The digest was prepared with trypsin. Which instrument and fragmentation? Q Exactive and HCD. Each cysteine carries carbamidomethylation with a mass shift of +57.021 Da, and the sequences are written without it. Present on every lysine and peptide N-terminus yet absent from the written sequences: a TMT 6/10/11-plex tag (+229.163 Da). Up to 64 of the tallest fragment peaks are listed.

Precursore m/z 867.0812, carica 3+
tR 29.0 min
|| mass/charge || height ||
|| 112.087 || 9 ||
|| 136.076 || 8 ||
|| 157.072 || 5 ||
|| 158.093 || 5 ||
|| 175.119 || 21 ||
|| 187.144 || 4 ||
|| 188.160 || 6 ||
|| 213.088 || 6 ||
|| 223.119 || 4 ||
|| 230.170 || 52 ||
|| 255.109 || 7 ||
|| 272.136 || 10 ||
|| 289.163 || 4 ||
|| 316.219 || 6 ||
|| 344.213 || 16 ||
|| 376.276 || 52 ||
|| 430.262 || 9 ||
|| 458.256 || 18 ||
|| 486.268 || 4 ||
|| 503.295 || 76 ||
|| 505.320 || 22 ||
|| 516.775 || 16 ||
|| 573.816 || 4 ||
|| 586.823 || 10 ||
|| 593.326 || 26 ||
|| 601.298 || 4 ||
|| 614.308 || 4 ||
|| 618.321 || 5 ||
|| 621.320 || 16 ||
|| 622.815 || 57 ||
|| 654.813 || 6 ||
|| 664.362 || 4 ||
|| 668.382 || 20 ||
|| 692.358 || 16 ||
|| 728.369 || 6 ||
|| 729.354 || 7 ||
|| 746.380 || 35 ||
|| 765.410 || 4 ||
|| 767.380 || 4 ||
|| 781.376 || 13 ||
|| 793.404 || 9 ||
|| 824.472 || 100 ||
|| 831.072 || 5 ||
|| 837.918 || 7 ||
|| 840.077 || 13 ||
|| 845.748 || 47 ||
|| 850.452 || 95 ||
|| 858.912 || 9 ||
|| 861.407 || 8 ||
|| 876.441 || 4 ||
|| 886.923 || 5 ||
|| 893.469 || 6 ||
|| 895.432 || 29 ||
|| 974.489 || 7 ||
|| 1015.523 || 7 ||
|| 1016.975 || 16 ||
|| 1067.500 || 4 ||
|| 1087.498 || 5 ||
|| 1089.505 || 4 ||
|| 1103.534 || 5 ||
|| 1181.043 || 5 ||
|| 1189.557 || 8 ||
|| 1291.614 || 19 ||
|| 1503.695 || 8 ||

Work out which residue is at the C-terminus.
That is arginine (R).

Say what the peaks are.
503.30 y4; 230.17 cleaved tag; 845.75 precursor-CH4SO³⁺; 746.38 y6; 593.33 a3; 175.12 y1; 1291.61 y11; 458.26 b2; 692.36 b4; 621.32 b3; 344.21 b1; 272.14 y2-NH3; 793.40 b5; 112.09 immonium R-NH3; 430.26 a2; 136.08 immonium Y; 1503.70 y13; 861.41 y7; 974.49 y8; 729.35 y6-NH3; 654.81 b9²⁺; 316.22 a1; 728.37 y6-H2O; 158.09 y1-NH3; 1103.53 y9; 618.32 y5; 765.41 a5; 876.44 b6-CH4SO; 486.27 y4-NH3; 664.36 a4; 289.16 y2; 601.30 y5-NH3

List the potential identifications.
NNYATM[Oxidation]RPDSTEIDQDTINR
Conf.: high

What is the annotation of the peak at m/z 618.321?
m/z: 618.321 | Ion: y5 | Description: the last 5 residues (DTINR), charge 1+